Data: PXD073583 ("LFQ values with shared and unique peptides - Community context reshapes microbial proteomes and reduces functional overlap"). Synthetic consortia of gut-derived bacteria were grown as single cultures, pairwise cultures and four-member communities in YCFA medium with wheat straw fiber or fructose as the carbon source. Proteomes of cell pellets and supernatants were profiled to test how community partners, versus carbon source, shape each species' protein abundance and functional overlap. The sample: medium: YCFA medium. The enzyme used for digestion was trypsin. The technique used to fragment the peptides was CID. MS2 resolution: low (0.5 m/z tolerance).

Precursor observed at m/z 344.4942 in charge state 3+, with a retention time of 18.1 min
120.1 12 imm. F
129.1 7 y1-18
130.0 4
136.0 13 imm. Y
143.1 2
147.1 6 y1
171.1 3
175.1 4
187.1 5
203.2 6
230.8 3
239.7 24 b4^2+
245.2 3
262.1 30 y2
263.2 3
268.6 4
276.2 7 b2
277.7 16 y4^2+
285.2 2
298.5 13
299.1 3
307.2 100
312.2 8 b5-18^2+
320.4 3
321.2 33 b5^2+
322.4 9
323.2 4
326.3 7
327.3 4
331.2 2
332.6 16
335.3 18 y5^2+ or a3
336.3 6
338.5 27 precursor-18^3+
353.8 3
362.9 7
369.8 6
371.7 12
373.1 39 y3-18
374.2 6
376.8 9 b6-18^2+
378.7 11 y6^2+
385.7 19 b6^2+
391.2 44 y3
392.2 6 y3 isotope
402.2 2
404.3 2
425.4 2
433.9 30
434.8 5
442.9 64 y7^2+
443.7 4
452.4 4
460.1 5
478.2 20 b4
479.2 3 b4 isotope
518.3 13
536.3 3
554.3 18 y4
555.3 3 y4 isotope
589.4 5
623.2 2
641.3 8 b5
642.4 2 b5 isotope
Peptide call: FKSDYEDK
Probability correct: 0.99
Mods: none | Elemental formula: C46H66N10O17 | Calculated monoisotopic mass: 1030.4607 Da | Matched intensity: 59% | From protein: Zinc-ribbon domain-containing protein (SAMN02745229_03081, A0A1M6B3I8) | Measured neutral mass: 1030.461 Da | Residues whose order the peaks leave open: S3-D4